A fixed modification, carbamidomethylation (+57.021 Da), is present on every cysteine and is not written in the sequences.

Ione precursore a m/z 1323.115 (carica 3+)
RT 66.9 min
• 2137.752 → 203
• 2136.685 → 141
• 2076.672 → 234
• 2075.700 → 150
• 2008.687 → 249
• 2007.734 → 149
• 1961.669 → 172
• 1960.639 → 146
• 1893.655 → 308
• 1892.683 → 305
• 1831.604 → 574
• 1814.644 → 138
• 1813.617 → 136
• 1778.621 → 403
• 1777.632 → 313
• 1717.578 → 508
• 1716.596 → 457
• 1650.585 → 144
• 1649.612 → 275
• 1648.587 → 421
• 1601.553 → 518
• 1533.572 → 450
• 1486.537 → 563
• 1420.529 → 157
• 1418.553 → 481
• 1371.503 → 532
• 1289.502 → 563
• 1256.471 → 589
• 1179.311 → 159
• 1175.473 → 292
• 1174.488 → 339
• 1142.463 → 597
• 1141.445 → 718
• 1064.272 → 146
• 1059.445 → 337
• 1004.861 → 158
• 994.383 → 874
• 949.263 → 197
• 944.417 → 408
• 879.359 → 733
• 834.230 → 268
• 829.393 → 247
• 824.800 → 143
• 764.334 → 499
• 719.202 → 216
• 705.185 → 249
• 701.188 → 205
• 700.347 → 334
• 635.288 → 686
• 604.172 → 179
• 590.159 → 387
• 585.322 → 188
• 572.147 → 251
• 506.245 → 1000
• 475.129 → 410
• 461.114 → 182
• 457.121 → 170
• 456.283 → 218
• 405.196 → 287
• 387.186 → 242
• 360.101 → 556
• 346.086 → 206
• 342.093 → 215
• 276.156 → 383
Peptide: VKIDEDEDDDDEDDEDDEDDDDDDFDDEETEEK
Confidence: confident, 99%
Mods: none | Monoisotopic mass: 3966.3374 Da | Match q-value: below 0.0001 | Neutral mass: 3966.323 Da
Interpreted peaks:
  276.156 y2 +EK
  405.196 y3 +E
  506.245 y4 +T
  635.288 y5 +E
  764.334 y6 +E
  879.359 y7 +D
  994.383 y8 +D
  1141.445 y9 +F
  1256.471 y10 +D
  1371.503 y11 +D
  1486.537 y12 +D
  1601.553 y13 +D
  1716.596 y14 +D
  1831.604 y15 +D
  1960.639 y16 +E
  2075.700 y17 +D
  456.283 b4
  585.322 b5 +E
  700.347 b6 +D
  829.393 b7 +E
  944.417 b8 +D
  1059.445 b9 +D
  1174.488 b10 +D
  1289.502 b11 +D
  1418.553 b12 +E
  1533.572 b13 +D
  1648.587 b14 +D
  824.800 b14²⁺
  1777.632 b15 +E
  1892.683 b16 +D
  2007.734 b17 +D
  387.186 y3-H2O
  1813.617 y15-H2O
  342.093 internal-DED-H2O
  346.086 internal-DDD
  360.101 internal-DED
  461.114 internal-DDDD
  475.129 internal-DEDD
  1778.621 b15+i

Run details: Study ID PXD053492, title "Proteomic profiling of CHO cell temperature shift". Taxon: Cricetulus griseus. Sample conditions: strain: CHO-K1 (monoclonal antibody producing); material: cells; medium: SFM-II; treatment: 37 °C (no shift). Protease for the digest: trypsin. Which instrument and fragmentation? Orbitrap Eclipse and HCD.